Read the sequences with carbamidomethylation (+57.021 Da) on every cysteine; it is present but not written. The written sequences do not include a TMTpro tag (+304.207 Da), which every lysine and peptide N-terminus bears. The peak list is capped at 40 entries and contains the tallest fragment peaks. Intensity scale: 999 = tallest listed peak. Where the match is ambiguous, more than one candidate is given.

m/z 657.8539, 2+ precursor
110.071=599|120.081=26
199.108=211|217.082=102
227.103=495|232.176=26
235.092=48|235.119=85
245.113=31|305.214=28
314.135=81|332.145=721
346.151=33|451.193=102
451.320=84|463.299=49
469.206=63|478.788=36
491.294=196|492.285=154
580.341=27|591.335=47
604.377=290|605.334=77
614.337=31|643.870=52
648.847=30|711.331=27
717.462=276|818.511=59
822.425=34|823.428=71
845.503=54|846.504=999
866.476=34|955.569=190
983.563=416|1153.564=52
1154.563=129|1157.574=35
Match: WILEHPES
Posterior probability: 99%
Modified residues: only the fixed ones; Error: -0.6 ppm; Bond coverage: 7 of 7; From protein: Glycogen debranching enzyme (Agl, F8VPN4); Residues: 227-234; Organism: Mus musculus; Order not fixed by the main ion series: none
Matched peaks:
110.071=599 "immonium H"|120.081=26 "n/a"
199.108=211 "internal PE-CO"|217.082=102 "y2-H2O"
227.103=495 "internal PE"|232.176=26 "n/a"
235.092=48 "y2"|235.119=85 "internal HP"
245.113=31 "n/a"|305.214=28 "intact tag"
314.135=81 "y3-H2O"|332.145=721 "y3"
346.151=33 "n/a"|451.193=102 "y4-H2O"
451.320=84 "n/a"|463.299=49 "a1"
469.206=63 "y4"|478.788=36 "n/a"
491.294=196 "b1"|492.285=154 "b5^2"
580.341=27 "n/a"|591.335=47 "n/a"
604.377=290 "b2"|605.334=77 "b7^2"
614.337=31 "n/a"|643.870=52 "n/a"
648.847=30 "precursor-H2O^2"|711.331=27 "y6"
717.462=276 "b3"|818.511=59 "a4"
822.425=34 "n/a"|823.428=71 "n/a"
845.503=54 "n/a"|846.504=999 "b4"
866.476=34 "n/a"|955.569=190 "a5"
983.563=416 "b5"|1153.564=52 "n/a"
1154.563=129 "n/a"|1157.574=35 "n/a"

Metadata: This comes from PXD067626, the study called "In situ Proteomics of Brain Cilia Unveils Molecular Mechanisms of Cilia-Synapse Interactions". In terms of species, the sample is from Mus musculus. Conditions of this sample: extract: streptavidin-enriched biotinylated proteins. The proteins underwent trypsin digestion. Fragmentation = HCD.